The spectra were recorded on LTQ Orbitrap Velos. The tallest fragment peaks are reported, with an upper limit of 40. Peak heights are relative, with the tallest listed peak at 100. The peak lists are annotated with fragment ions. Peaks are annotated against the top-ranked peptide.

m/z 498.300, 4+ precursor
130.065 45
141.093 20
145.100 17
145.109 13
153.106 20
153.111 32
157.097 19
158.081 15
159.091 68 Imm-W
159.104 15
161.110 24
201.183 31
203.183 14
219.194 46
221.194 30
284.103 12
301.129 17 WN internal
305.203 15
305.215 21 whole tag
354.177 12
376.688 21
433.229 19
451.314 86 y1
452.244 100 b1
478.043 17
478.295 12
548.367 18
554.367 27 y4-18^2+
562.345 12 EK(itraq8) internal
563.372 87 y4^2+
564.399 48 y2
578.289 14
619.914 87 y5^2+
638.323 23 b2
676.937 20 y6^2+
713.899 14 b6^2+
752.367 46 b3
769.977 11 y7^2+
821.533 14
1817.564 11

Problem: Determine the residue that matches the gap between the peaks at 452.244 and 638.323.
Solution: Observed 186.079, residue mass 186.079, matched to tryptophan (W).

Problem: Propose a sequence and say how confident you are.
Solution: (itraq8)-M(ox)WNIEK(itraq8)LK(itraq8) (99%)

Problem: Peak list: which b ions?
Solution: b1, b2, b3 and b6.

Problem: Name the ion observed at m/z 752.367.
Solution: The ion b3 gives the peak at m/z 752.367; it corresponds to the first 3 residues (MWN), charge 1+.